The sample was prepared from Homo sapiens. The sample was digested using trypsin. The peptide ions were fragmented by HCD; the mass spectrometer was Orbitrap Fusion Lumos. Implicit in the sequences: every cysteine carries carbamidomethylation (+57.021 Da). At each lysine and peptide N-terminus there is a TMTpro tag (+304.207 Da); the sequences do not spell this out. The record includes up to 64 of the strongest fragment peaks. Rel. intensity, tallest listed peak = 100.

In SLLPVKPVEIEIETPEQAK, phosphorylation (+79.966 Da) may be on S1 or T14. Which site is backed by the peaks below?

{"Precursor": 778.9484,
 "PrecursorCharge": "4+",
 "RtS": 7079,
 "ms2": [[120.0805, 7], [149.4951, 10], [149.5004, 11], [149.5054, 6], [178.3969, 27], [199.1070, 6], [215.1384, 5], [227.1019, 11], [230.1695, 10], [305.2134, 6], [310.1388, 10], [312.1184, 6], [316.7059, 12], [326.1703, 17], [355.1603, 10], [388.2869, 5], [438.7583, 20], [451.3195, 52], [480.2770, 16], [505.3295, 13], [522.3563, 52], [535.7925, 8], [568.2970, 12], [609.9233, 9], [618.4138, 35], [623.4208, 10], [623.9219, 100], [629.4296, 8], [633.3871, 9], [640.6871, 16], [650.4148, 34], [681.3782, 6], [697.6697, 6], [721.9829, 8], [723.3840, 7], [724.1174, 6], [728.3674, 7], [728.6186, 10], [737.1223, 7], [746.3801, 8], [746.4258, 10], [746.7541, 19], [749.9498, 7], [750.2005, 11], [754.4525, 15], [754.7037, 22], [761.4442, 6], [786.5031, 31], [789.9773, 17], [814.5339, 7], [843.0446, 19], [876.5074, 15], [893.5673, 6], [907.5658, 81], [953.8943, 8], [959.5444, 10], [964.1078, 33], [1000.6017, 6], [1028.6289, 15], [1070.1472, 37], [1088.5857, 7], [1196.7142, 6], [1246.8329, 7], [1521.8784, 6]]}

ion(s): b3 at 618.4138, b6++ at 623.9219 and b11++ at 907.5658 | fits: T14 | does not fit: S1. The peptide is SLLPVKPVEIEIET(ph)PEQAK; the site is T14.

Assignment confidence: 99%
Annotated peaks: 199.1070 int(PE-CO), 227.1019 int(PE), 305.2134 whole tag, 326.1703 int(PVE), 355.1603 int(PEQ), 438.7583 y5++, 451.3195 y1, 480.2770 y6-H3PO4++, 505.3295 b2, 522.3563 y2, 568.2970 int(PVEIE), 618.4138 b3, 623.9219 b6++, 629.4296 int(PVK), 633.3871 y3-NH3, 650.4148 y3, 681.3782 int(PVEIEI), 721.9829 b8++, 754.4525 p-H3PO4++++, 754.7037 p-H3PO4++++ M+1, 761.4442 y4-H2O, 786.5031 b9++, 814.5339 b5, 843.0446 b10++, 876.5074 y5, 907.5658 b11++, 959.5444 y6-H3PO4, 964.1078 b12++, 1028.6289 b13++, 1070.1472 b14-H3PO4++, 1088.5857 y7-H3PO4, 1246.8329 b6